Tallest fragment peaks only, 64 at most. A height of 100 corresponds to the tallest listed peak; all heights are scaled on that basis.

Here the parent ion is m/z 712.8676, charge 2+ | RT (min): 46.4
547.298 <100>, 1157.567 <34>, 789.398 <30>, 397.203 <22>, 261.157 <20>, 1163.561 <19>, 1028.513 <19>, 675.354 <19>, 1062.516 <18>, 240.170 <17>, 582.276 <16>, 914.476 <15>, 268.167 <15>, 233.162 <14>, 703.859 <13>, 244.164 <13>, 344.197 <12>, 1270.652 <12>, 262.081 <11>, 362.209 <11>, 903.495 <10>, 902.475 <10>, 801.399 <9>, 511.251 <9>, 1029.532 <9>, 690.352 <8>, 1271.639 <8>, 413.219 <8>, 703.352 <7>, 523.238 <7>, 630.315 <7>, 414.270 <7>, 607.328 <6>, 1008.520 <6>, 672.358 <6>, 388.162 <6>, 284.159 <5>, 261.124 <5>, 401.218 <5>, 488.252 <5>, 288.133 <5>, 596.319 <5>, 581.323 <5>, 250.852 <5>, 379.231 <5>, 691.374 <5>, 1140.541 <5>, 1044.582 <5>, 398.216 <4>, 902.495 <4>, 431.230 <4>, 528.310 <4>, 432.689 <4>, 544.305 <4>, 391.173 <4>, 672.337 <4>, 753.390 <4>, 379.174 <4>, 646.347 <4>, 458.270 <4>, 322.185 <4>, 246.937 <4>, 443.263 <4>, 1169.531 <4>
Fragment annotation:
mz,ion
240.170,a2
244.164,y2
268.167,b2
397.203,b3
414.270,y4
511.251,b4
672.358,y6
703.859,precursor-H2O^2
753.390,b6
801.399,y7
914.476,y8
1028.513,y9
1140.541,y10-NH3
1157.567,y10
1163.561,b10-H2O
1270.652,y11
Putative peptide: [+57.0215]-PLENLEEEGLPK
P(correct): 0.85
Next best: -
Calculated mass: 1423.7195 Da
Precursor mass error: +0.8 ppm
Share of listed intensity explained: 32%
Backbone bonds with an ion: 8 of 11
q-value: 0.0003
Protein match: 26S proteasome non-ATPase regulatory subunit 6 (PSMD6, Q15008)
Residues: 2-13
Taxon: Homo sapiens

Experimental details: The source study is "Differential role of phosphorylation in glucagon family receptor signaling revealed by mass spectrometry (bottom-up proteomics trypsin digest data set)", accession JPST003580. Sample from Homo sapiens. Recorded for this sample: strain: FreeStyle 293-F; material: cells; treatment: GIP (1-42); dose: 1 µM; time: 10 min. Protease for the digest: trypsin.